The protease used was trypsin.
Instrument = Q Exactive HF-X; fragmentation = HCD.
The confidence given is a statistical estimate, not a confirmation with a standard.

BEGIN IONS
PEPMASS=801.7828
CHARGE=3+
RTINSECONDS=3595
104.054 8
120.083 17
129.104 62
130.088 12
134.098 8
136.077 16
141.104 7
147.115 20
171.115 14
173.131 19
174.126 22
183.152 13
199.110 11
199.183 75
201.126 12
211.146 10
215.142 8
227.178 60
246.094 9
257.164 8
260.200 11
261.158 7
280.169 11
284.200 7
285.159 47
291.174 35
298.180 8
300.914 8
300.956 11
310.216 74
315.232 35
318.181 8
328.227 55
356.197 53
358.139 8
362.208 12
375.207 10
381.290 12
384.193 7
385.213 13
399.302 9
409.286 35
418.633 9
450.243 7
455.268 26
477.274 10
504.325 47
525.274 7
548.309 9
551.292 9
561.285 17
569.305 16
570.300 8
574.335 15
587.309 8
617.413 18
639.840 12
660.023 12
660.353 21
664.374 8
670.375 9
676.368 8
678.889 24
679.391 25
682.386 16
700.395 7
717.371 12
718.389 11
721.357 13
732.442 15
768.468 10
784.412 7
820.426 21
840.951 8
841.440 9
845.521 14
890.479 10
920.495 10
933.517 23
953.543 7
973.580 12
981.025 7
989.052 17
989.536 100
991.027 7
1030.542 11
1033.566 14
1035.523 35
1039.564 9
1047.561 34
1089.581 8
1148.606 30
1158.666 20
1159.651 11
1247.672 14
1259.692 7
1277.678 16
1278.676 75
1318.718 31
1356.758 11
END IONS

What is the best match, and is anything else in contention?
KSGIGYDVINPTGQQLDLPFLK (99%)

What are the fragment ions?
120.083 → imm F
129.104 → y1-H2O
130.088 → y1-NH3
136.077 → imm Y
147.115 → y1
199.110 → b2-NH3
260.200 → y2
504.325 → y4
617.413 → y5
670.375 → y12-NH3++
678.889 → y12++
679.391 → y12++ 13C
721.357 → b7
732.442 → y6
820.426 → b8
845.521 → y7
890.479 → y16-H2O++
933.517 → b9
973.580 → y8
981.025 → y17++
1030.542 → b10-NH3
1047.561 → b10
1158.666 → y10
1259.692 → y11
1356.758 → y12

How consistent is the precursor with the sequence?
Calculated m/z 801.7688 implies an error of +17.5 ppm.